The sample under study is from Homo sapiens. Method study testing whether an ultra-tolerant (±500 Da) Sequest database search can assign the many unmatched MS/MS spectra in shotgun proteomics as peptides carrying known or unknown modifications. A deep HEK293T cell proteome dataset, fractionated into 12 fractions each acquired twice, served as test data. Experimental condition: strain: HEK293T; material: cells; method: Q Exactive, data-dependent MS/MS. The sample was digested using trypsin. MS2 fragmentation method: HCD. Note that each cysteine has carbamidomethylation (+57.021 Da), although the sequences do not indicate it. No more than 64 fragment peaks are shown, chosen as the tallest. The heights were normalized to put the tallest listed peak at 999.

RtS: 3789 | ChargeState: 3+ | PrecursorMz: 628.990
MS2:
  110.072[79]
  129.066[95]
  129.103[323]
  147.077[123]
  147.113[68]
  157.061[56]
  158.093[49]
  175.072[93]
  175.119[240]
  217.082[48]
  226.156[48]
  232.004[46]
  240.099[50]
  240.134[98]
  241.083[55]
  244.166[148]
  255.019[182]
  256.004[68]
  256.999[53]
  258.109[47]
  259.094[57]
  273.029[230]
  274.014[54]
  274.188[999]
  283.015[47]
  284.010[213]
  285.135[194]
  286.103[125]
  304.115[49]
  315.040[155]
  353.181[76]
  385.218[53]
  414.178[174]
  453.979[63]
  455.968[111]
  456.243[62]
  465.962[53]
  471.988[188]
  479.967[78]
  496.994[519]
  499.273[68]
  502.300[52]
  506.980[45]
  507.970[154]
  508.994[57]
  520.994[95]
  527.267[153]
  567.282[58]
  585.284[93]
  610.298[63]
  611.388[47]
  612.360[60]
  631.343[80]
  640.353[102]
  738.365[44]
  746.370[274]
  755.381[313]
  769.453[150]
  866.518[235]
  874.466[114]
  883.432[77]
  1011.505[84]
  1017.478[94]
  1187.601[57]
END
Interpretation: QRNGALDQQKDELDVR
Estimated probability: 99%
Formula: C76H129N27O29 | Monoisotopic mass: 1883.9450 Da | Bond coverage: 10 of 15 | Protein: Nucleoprotein TPR (TPR, P12270) | Precursor neutral mass: 1883.948 Da | Order not shown by the fragments: Q1-A5, L13-D14
Annotation: 158.093 y1-NH3, 175.119 y1, 274.188 y2, 385.218 internal QQK, 499.273 a5, 502.300 y4, 527.267 b5, 612.360 a6, 631.343 y5, 640.353 b6, 746.370 y6, 755.381 b7, 874.466 y7, 883.432 b8, 1011.505 b9